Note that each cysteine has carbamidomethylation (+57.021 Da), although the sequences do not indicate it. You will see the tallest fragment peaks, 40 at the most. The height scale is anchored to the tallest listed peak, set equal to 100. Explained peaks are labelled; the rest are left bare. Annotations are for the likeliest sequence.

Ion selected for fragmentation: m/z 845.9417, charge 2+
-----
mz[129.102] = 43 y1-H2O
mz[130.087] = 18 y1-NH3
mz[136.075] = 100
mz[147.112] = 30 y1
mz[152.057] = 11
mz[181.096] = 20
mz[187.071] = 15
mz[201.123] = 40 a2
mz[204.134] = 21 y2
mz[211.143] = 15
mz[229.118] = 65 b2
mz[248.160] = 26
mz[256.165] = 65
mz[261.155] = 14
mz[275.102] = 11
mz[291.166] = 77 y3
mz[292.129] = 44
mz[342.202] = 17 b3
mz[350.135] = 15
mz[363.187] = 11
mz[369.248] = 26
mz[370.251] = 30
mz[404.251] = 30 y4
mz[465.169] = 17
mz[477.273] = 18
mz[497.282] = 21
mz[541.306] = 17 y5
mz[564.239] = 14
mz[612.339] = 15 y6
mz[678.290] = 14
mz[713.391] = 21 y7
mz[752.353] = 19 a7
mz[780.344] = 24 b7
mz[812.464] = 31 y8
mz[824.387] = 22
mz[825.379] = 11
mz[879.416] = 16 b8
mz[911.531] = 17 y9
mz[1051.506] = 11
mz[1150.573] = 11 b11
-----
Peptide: VELEN(deam)GHVVTAHISGK (95%)
Calculated mass: 1689.8686 Da
Bonds covered: 11 of 15
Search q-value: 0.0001
Protein: Translation initiation factor IF-1 (infA, B4EV84)
Position in protein: 24-39
Neutral mass: 1689.869 Da

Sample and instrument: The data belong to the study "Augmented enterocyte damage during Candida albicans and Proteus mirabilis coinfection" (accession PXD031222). Species in the dataset: Candida albicans and Proteus mirabilis HI4320. Sample details: strain: HI4320; medium: KBM cell culture medium; treatment: none (unconditioned medium); time: 5 h. Cleaved with trypsin. Spectra from Q Exactive HF.